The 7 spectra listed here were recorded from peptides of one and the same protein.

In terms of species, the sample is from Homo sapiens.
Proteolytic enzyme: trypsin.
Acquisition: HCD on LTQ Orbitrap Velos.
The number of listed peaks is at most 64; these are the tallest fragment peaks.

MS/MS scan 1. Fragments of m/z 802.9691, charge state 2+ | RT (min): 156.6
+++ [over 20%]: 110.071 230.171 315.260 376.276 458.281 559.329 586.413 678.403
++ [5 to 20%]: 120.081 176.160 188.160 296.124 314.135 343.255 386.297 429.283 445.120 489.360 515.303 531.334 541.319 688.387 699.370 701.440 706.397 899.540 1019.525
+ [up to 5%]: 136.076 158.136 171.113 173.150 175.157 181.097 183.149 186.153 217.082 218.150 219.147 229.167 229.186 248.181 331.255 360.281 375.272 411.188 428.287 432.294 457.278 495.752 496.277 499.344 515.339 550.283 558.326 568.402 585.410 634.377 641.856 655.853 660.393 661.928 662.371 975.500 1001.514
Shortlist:
1. [TMT6plex]-IDTFPTDPIK[TMT6plex] (prob. 0.99)
Assignments:
y1: 376.276
y2: 489.360
y3: 586.413
y4: 701.440
y6: 899.540
b1: 343.255
b2: 458.281
b3: 559.329
b4: 706.397
b7: 1019.525
y3-H2O: 568.402
b3-H2O: 541.319
b4-H2O: 688.387
b7-H2O: 1001.514
a1: 315.260
a3: 531.334
a4: 678.403
int(DT): 217.082
int(PTD-H2O): 296.124
int(PTD): 314.135
int(PTDP): 411.188
F immonium: 120.081
cleaved tag: 230.171

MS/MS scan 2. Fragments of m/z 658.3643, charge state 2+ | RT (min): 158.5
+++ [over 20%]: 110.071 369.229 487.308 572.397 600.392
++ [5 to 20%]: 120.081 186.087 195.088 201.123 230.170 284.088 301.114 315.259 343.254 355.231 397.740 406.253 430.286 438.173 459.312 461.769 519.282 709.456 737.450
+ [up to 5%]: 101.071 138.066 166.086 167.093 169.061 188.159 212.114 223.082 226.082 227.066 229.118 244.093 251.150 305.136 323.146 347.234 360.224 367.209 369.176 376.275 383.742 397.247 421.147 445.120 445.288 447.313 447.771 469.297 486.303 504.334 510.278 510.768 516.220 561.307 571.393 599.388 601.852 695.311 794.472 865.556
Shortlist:
1. [TMT6plex]-LSGLHGQDLF (prob. 0.99)
Assignments:
y1: 166.086
b1: 343.254
b2: 430.286
b3: 487.308
b4: 600.392
b5: 737.450
b5^2: 369.229
b6: 794.472
b6^2: 397.740
b7^2: 461.769
b8^2: 519.282
b3-H2O: 469.297
b5-H2O^2: 360.224
b8-H2O^2: 510.278
b8-NH3^2: 510.768
a1: 315.259
a3: 459.312
a4: 572.397
a5: 709.456
int(HG-CO): 167.093
int(GQ): 186.087
int(HG): 195.088
int(DL-CO): 201.123
int(DL): 229.118
int(QD): 244.093
int(LH): 251.150
int(GQD): 301.114
int(HGQ): 323.146
int(HGQD): 438.173
Q immonium: 101.071
H immonium: 110.071
F immonium: 120.081
cleaved tag: 230.170

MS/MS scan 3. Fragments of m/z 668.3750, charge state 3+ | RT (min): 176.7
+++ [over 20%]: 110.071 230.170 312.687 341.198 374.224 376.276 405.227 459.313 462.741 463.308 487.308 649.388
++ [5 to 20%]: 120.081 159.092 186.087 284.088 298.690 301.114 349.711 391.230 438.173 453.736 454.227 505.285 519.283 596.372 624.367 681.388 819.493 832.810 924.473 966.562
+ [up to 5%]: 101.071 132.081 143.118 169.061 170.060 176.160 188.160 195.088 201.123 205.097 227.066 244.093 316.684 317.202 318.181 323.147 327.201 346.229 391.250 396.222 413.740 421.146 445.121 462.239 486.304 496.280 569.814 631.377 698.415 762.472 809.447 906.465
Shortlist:
1. [TMT6plex]-SGLHGQDLFGIWSK[TMT6plex] (prob. 0.99)
Assignments:
y1: 376.276
y2: 463.308
y3: 649.388
y4: 762.472
y5: 819.493
y6: 966.562
b1: 317.202
b2: 374.224
b3: 487.308
b4: 624.367
b4^2: 312.687
b5: 681.388
b5^2: 341.198
b6: 809.447
b6^2: 405.227
b7: 924.473
b7^2: 462.741
b8^2: 519.283
y3-H2O: 631.377
y3-NH3^2: 316.684
b6-H2O^2: 396.222
b7-H2O: 906.465
b7-H2O^2: 453.736
b7-NH3^2: 454.227
a2: 346.229
a3: 459.313
a4: 596.372
int(GQ): 186.087
int(HG): 195.088
int(FG): 205.097
int(QD): 244.093
int(GQD): 301.114
int(LFG): 318.181
int(HGQ): 323.147
int(HGQD): 438.173
Q immonium: 101.071
H immonium: 110.071
F immonium: 120.081
W immonium: 159.092
cleaved tag: 230.170

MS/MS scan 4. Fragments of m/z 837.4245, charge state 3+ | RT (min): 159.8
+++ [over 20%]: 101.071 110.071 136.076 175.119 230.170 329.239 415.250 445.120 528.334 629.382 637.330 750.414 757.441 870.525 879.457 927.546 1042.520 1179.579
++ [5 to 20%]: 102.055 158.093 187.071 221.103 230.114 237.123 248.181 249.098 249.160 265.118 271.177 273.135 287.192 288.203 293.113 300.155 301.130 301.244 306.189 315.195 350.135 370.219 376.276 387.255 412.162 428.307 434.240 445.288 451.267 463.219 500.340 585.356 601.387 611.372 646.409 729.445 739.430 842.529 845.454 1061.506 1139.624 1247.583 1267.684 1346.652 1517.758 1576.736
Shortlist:
1. [TMT6plex]-GQLTQLGM[Oxidation]EQHYELGEYIR (prob. 0.99)
Assignments:
y1: 175.119
y2: 288.203
y3: 451.267
y5: 637.330
y6: 750.414
y7: 879.457
y8: 1042.520
y9: 1179.579
b1: 287.192
b2: 415.250
b3: 528.334
b4: 629.382
b5: 757.441
b6: 870.525
b7: 927.546
y1-NH3: 158.093
y2-NH3: 271.177
y3-NH3: 434.240
y13-CH4SO: 1576.736
b4-H2O: 611.372
b5-H2O: 739.430
b9-CH4SO: 1139.624
b10-CH4SO: 1267.684
a2: 387.255
a3: 500.340
a4: 601.387
a5: 729.445
a6: 842.529
int(GE): 187.071
int(TQ): 230.114
int(YE-CO): 265.118
int(HY-CO): 273.135
int(YE): 293.113
int(ELG): 300.155
int(HY): 301.130
int(GEY): 350.135
int(YELG): 463.219
Q immonium: 101.071
E immonium: 102.055
H immonium: 110.071
Y immonium: 136.076
cleaved tag: 230.170

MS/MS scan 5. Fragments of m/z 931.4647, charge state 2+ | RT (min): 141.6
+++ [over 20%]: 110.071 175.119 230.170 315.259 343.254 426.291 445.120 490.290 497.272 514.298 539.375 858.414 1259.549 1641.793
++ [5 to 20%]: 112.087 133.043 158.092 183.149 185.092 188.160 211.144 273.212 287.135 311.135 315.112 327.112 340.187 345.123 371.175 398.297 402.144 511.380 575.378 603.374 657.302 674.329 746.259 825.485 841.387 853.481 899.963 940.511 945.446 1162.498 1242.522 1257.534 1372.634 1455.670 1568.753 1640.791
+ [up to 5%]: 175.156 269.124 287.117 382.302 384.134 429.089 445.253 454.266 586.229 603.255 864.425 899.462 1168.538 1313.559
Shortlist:
1. [TMT6plex]-LM[Oxidation]LPGC[Carbamidomethyl]SPSC[Carbamidomethyl]PLER (prob. 0.99)
Assignments:
y1: 175.119
y4: 514.298
y5: 674.329
y7: 858.414
y8: 945.446
y10: 1162.498
y11: 1259.549
y12: 1372.634
b1: 343.254
b2: 490.290
b3: 603.374
y1-NH3: 158.092
y2-NH3: 287.135
y4-NH3: 497.272
y5-NH3: 657.302
y7-NH3: 841.387
y11-NH3: 1242.522
y13-CH4SO: 1455.670
b2-CH4SO: 426.291
b3-CH4SO: 539.375
b6-CH4SO: 853.481
b6-H2O: 899.462
b7-CH4SO: 940.511
a1: 315.259
a3: 575.378
int(PGC[Carbamidomethyl]): 315.112
int(C[Carbamidomethyl]SP-H2O): 327.112
int(PLE): 340.187
int(C[Carbamidomethyl]SP): 345.123
int(C[Carbamidomethyl]PL): 371.175
int(PGC[Carbamidomethyl]S): 402.144
int(PGC[Carbamidomethyl]SPS): 586.229
R-NH3 immonium: 112.087
C(cam) immonium: 133.043
cleaved tag: 230.170

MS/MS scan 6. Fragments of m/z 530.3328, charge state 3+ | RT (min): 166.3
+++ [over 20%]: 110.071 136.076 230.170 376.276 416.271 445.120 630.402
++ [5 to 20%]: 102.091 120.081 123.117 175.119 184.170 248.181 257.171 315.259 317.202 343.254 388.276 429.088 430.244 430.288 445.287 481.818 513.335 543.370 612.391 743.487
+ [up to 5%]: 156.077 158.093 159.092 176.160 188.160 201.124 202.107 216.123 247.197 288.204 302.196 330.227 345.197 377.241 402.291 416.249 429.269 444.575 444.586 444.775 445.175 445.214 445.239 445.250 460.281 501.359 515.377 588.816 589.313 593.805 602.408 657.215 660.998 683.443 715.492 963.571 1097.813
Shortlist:
1. [TMT6plex]-SLLSLYGIHK[TMT6plex] (prob. 0.99)
Assignments:
y1: 376.276
y2: 513.335
y2^2: 257.171
y4: 683.443
b1: 317.202
b2: 430.288
b3: 543.370
b4: 630.402
b5: 743.487
b7: 963.571
b4-H2O: 612.391
a2: 402.291
a3: 515.377
a4: 602.408
a5: 715.492
H immonium: 110.071
Y immonium: 136.076
cleaved tag: 230.170

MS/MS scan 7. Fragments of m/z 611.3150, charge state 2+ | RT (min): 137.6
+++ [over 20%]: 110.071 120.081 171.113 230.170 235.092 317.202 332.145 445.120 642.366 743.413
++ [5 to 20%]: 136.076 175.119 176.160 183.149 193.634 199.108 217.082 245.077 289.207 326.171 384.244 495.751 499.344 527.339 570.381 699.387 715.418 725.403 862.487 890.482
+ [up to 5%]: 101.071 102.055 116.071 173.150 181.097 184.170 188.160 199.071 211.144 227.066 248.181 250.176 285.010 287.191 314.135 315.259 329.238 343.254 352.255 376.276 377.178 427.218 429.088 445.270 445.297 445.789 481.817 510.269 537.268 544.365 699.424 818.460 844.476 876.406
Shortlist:
1. [TMT6plex]-SPIDTFPTD (prob. 0.99)
Assignments:
y2: 235.092
y3: 332.145
b1: 317.202
b3: 527.339
b4: 642.366
b5: 743.413
b6: 890.482
y2-H2O: 217.082
y3-H2O: 314.135
b5-H2O: 725.403
a1: 289.207
a3: 499.344
a5: 715.418
a6: 862.487
int(PT-CO): 171.113
int(PT-H2O): 181.097
int(PI-CO): 183.149
int(PT): 199.108
int(PI): 211.144
int(PID): 326.171
int(PIDT): 427.218
F immonium: 120.081
cleaved tag: 230.170

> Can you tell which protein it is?
Prostatic acid phosphatase (ACP3, P15309).

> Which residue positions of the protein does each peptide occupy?
SPIDTFPTD (48-56), IDTFPTDPIK (50-59), GQLTQLGMEQHYELGEYIR (68-86), LSGLHGQDLF (194-203), SGLHGQDLFGIWSK (195-208), SLLSLYGIHK (242-251), LMLPGCSPSCPLER (342-355).

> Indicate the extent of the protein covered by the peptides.
Coverage by residue: 70 of 386 (18%).